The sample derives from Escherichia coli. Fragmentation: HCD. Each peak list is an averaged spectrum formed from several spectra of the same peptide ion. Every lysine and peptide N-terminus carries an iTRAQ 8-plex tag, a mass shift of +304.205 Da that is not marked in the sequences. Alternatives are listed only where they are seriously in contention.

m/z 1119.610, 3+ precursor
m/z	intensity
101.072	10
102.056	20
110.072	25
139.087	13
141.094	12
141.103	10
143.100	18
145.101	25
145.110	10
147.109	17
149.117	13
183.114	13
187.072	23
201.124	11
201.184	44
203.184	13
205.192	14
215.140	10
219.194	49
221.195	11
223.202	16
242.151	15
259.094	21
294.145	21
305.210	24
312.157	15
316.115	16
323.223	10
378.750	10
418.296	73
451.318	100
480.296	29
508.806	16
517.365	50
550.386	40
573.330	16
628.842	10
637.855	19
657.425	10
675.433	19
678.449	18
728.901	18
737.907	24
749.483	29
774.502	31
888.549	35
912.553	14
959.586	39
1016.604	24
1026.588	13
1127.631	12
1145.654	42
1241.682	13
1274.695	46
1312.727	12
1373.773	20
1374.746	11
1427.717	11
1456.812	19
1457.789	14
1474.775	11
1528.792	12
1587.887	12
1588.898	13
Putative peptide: LVGTVNAGEEVTLLQTDANTNYAQVK
Estimated confidence: 0.99
Next best: n/a
Modifications: only the fixed ones
Formula: C132[13C]14H242N38[15N]2O49
Explained intensity: 63%
Bonds covered: 21 of 25
Source protein: Uncharacterized protein YgiM (ygiM, P0ADT8)
Position in protein: 46-71
Organism: Escherichia coli
Fragment ions:
101.072 → Q immonium
102.056 → E immonium
183.114 → internal TV-H2O
187.072 → internal GE
201.124 → internal TV
215.140 → internal TL
242.151 → internal LQ
259.094 → internal EE
305.210 → whole tag
316.115 → internal GEE
418.296 → b1
451.318 → y1
517.365 → b2
550.386 → y2
657.425 → b4-H2O
675.433 → b4
678.449 → y3
749.483 → y4
774.502 → b5
888.549 → b6
912.553 → y5
959.586 → b7
1016.604 → b8
1026.588 → y6
1127.631 → y7
1145.654 → b9
1241.682 → y8
1274.695 → b10
1312.727 → y9
1373.773 → b11
1456.812 → b12-H2O
1457.789 → b12-NH3
1528.792 → y11
1587.887 → b13
1588.898 → b13 M+1